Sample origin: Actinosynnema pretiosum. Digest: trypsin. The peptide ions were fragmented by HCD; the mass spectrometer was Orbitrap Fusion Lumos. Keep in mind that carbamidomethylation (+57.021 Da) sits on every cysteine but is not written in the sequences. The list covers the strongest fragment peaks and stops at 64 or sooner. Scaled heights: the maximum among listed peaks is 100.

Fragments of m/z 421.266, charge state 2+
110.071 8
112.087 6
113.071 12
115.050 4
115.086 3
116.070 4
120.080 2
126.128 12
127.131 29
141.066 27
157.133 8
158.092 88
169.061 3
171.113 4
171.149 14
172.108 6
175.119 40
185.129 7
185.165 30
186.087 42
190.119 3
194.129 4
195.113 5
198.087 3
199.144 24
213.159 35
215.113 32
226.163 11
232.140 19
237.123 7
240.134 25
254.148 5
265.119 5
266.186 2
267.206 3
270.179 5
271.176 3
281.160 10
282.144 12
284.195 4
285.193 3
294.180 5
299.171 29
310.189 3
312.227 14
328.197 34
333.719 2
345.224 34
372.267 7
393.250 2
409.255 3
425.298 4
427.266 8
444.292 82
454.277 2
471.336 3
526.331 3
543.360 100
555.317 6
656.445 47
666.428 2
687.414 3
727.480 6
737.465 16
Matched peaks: y1 at 175.119, y2 at 232.140, y3 at 345.224, y4 at 444.292, y5 at 543.360, y6 at 656.445, y7 at 727.480, b2 at 186.087, b3 at 299.171, y2-NH3 at 215.113, y3-NH3 at 328.197, y4-NH3 at 427.266, y5-NH3 at 526.331, b2-NH3 at 169.061, b3-H2O at 281.160, b3-NH3 at 282.144, a2 at 158.092, a3 at 271.176, internal AL-CO at 157.133, internal LG at 171.113, internal VV-CO at 171.149, internal AL at 185.129, internal LV-CO at 185.165, internal VV at 199.144, internal LV at 213.159, internal VLG at 270.179, internal ALV at 284.195, internal LVV at 312.227, imm. R-NH3 at 112.087
Potential peptides: {"NALVVLGR": "99%"}
Monoisotopic mass: 840.5181 Da
Cleavages seen: 7 of 7
Source protein: Purine nucleoside phosphorylase (KCV87_23865, A0AA45R2E1)
Residues: 83-90